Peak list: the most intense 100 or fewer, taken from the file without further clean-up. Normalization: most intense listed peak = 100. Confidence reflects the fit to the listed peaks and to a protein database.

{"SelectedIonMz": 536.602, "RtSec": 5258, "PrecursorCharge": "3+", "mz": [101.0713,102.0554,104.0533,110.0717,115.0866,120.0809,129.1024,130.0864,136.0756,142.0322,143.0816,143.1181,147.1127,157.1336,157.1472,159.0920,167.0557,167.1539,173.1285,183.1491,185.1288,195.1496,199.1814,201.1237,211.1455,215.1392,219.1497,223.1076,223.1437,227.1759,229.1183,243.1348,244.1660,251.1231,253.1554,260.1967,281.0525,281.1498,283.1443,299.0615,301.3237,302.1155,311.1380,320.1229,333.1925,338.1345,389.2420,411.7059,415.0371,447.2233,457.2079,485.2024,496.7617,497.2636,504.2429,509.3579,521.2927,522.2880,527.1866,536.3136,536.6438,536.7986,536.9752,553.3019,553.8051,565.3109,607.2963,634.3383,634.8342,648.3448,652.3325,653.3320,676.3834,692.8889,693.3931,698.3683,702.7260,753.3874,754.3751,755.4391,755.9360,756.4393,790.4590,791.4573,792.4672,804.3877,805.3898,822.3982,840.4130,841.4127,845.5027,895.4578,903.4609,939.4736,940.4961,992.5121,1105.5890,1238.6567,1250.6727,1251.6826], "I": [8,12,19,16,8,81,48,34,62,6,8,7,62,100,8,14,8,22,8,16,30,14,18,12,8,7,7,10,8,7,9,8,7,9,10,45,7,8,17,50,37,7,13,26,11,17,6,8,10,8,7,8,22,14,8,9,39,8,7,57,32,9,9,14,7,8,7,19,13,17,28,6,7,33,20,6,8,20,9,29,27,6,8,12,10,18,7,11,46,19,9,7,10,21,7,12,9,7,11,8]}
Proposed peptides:
#1 AISSYFVSTMSSSIK	99%
Monoisotopic mass: 1606.7913 Da | Matched intensity: 46% | Backbone bonds with an ion: 8 of 14 | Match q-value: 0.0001 | Source protein: Core histone macro-H2A.1 (Macroh2a1, Q9QZQ8) | Order not fixed by the main ion series: A1-I2, S3-F6
Peak assignments:
104.0533,immonium M
120.0809,immonium F
129.1024,y1-H2O+
130.0864,y1-NH3+
136.0756,immonium Y
147.1127,y1+
157.1336,a2+
173.1285,internal-IS-CO
185.1288,b2+
201.1237,internal-IS
244.1660,a3+
260.1967,y2+
283.1443,internal-YF-CO
311.1380,internal-YF
320.1229,internal-SSY-H2O
338.1345,internal-SSY
411.7059,y8-H2O++
485.2024,internal-SSYF
504.2429,b5-H2O+
521.2927,y5+
652.3325,y6+
653.3320,y6+ 13C
753.3874,y7+
822.3982,y8-H2O+
840.4130,y8+
841.4127,y8+ 13C
939.4736,y9+

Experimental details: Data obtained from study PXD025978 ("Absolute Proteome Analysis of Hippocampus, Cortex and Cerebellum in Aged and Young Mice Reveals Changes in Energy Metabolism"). The sample analysed here came from Mus musculus. Recorded for this sample: strain: C57BL/10J; extract: SDS lysate, MED FASP LysC and trypsin digest. The enzyme used for digestion was trypsin. The mass spectrometer used was Q Exactive HF, with HCD as the fragmentation method.